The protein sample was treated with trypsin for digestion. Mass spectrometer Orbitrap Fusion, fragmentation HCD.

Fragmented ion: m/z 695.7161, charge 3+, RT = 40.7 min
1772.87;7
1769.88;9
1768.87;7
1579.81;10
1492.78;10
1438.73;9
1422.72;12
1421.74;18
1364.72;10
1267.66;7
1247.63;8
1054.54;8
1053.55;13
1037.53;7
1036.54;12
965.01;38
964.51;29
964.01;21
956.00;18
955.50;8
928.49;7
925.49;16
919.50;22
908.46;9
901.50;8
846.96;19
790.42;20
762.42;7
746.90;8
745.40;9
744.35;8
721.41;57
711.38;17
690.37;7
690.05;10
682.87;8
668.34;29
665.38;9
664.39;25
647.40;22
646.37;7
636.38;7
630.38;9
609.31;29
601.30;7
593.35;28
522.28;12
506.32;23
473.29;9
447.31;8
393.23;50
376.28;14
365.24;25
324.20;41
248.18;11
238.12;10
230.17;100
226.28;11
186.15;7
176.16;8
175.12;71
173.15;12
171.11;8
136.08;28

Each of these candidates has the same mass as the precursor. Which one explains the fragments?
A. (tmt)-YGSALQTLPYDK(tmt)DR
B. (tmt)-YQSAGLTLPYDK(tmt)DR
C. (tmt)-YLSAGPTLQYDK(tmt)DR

C. Compare the matched b and y ions: 12 for A, 9 for B and 23 for C.

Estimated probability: 0.99
Peaks accounted for:
  136.08 immonium Y
  175.12 y1
  230.17 tag ion
  324.20 y3 2+
  365.24 a1
  393.23 b1
  473.29 int DK(tmt)
  506.32 b2
  593.35 b3
  630.38 y3-NH3
  646.37 b4-H2O
  647.40 y3
  664.39 b4
  682.87 y9 2+
  690.05 prec-NH3 3+
  711.38 y10 2+
  721.41 b5
  745.40 y4-NH3
  746.90 y11 2+
  762.42 y4
  790.42 y12 2+
  846.96 y13 2+
  901.50 b7-H2O
  908.46 y5-NH3
  919.50 b7
  925.49 y5
  956.00 b13 2+
  1036.54 y6-NH3
  1053.55 y6
  1364.72 y9
  1421.74 y10
  1438.73 b11
  1492.78 y11
  1579.81 y12